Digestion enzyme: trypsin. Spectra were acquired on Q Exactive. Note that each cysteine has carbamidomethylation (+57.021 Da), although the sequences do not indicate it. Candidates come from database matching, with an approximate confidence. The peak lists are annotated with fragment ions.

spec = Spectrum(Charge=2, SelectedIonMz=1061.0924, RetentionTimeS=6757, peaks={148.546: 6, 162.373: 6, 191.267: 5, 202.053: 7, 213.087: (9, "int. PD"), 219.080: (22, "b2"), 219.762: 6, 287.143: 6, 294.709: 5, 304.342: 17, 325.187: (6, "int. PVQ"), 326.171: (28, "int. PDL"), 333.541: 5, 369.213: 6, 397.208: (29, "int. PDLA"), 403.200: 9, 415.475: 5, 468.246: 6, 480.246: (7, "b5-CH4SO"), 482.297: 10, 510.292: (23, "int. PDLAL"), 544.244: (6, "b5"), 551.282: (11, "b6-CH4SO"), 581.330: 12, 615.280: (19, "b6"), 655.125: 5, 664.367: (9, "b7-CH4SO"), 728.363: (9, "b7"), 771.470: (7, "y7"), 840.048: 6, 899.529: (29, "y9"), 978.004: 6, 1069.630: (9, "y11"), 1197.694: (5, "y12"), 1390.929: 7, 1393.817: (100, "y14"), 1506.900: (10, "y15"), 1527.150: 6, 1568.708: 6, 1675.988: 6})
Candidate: AM(ox)PDLALPVQAVGAAVQNLVK
Match confidence: 0.90
Mods: oxidation on M2
Theoretical neutral mass: 2120.1664 Da
Precursor mass error: +1.8 ppm
Explained intensity: 69%
Bond coverage: 8 of 20
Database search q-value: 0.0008
Precursor neutral mass: 2120.170 Da